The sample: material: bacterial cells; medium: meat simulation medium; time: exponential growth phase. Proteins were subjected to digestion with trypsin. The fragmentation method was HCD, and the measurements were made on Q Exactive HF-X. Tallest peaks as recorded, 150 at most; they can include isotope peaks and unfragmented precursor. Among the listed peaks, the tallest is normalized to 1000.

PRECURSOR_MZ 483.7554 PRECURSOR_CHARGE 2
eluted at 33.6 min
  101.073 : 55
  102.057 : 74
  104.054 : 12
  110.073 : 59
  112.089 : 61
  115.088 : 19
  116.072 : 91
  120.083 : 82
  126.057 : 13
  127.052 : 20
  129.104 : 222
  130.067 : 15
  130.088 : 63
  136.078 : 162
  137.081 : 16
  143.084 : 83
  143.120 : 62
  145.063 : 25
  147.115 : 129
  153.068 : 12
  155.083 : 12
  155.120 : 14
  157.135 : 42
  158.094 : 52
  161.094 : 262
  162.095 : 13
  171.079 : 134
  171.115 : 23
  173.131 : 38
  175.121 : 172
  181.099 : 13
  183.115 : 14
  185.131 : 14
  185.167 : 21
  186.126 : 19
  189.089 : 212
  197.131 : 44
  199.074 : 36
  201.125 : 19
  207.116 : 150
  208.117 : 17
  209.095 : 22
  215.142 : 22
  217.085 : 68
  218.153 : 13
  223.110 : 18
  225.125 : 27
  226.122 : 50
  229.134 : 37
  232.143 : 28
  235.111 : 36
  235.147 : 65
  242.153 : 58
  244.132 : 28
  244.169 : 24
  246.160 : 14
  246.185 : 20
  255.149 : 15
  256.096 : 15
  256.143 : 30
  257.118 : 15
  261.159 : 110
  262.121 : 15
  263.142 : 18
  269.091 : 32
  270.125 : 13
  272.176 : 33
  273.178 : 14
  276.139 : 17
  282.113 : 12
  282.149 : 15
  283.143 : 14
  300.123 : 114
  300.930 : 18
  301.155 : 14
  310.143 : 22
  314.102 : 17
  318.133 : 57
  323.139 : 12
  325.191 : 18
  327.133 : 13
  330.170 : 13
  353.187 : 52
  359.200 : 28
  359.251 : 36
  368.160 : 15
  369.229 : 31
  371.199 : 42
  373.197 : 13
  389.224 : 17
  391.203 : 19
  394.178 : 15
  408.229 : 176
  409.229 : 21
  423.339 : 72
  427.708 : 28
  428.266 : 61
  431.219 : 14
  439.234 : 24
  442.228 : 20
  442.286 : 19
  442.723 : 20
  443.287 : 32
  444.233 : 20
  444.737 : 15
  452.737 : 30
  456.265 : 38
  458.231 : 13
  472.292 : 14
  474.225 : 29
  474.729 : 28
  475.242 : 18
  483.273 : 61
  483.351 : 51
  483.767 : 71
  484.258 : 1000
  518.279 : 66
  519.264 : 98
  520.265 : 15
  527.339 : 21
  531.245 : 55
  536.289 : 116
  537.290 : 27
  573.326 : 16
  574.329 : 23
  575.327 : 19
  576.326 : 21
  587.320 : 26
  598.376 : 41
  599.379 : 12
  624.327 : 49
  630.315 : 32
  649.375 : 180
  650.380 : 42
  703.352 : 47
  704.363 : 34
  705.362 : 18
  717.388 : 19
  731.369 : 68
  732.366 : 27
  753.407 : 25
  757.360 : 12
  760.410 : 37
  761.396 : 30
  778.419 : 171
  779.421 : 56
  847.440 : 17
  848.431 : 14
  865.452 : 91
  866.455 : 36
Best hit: TSEIQFNK
Probability: 0.99
Elemental formula: C42H67N11O15
Calculated monoisotopic mass: 965.4818 Da
Mass error: +14.9 ppm
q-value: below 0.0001
Fragment assignments:
y1 147.12
y2 261.16
y3 408.23
y4 536.29
y5 649.38
y5(2+) 325.19
y6 778.42
y7 865.45
b2 189.09
b3 318.13
b4 431.22
y1-H2O 129.10
y1-NH3 130.09
y2-NH3 244.13
y3-NH3 391.20
y4-H2O 518.28
y4-NH3 519.26
y6-H2O 760.41
y6-NH3 761.40
y7-H2O 847.44
y7-NH3 848.43
b2-H2O 171.08
b3-H2O 300.12
a2 161.09
precursor-NH3(2+) 475.24
int. SEI 330.17
int. EIQ-H2O 353.19
int. EIQ 371.20
int. IQF 389.22
int. SEIQ 458.23
Q immonium 101.07
E immonium 102.06
F immonium 120.08
y3 isotope 409.23
y4-NH3 isotope 520.27
y4 isotope 537.29
y5 isotope 650.38
y6 isotope 779.42
y7 isotope 866.46